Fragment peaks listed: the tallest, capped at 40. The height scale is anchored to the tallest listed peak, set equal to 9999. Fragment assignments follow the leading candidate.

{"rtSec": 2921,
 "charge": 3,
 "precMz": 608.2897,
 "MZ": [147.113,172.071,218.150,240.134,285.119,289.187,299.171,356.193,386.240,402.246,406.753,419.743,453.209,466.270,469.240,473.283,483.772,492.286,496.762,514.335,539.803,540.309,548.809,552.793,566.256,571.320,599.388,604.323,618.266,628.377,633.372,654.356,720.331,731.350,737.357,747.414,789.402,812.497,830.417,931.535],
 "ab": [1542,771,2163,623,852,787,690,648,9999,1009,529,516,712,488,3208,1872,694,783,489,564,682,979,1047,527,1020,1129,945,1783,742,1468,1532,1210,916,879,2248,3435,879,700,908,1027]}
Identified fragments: 402.246 -> y4, 473.283 -> y5, 604.323 -> y6, 618.266 -> b5, 731.350 -> b6, 789.402 -> y8
What it could be:
1. AHDFFLSDTGQMAAVGR (prob. 0.90)
Mods: none
Molecular formula: C79H119N23O25S
Error: +0.2 ppm
Share of listed intensity explained: 14%
Bond coverage: 6 of 16
Neutral mass: 1821.847 Da
Order not fixed by the main ion series: A1-F5, S7-T9, G10-Q11, A14-R17

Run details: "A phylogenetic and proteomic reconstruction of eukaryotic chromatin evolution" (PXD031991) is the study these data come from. Sample conditions: organism: Acanthamoeba castellanii; extract: acid-extracted histones. Protease used: trypsin. The instrument was Orbitrap Fusion Lumos, and the fragmentation method was HCD.